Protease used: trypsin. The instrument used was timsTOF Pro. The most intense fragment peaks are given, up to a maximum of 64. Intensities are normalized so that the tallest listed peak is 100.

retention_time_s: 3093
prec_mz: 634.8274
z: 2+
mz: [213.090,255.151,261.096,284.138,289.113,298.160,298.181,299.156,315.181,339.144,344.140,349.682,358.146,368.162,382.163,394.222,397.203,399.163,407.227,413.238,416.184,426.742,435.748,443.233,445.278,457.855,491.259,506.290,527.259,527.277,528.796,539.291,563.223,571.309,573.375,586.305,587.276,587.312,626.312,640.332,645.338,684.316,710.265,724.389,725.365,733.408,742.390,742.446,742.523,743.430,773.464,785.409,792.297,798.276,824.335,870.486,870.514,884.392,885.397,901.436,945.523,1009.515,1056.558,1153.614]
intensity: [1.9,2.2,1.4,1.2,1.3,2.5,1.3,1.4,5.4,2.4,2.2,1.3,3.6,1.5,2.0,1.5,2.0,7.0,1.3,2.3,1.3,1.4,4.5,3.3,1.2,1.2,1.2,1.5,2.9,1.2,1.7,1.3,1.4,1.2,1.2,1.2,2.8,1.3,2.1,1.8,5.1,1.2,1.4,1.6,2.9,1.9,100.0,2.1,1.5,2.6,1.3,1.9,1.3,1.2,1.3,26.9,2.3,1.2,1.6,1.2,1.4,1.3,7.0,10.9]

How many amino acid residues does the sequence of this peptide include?
The peptide is 10 residues long.

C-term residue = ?
Arginine, symbol R.

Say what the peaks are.
645.338,y5
742.390,y6
870.486,y7
435.748,y7²⁺
1056.558,y8
1153.614,y9
213.090,b2
399.163,b3
527.259,b4
884.392,b7
724.389,y6-H2O
725.365,y6-NH3
426.742,y7-H2O²⁺
626.312,p-NH3²⁺
284.138,int PW
315.181,int WK

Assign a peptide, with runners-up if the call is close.
1. DPWKPMEIPR - secure

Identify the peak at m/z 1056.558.
m/z 1056.558 is due to y8, that is, the last 8 residues (WKPMEIPR), charge 1+.

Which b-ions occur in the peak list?
b2, b3, b4 and b7.

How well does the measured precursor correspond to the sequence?
+1.5 ppm, based on a calculated m/z of 634.8264.

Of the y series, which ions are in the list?
y5, y6, y7, y8 and y9.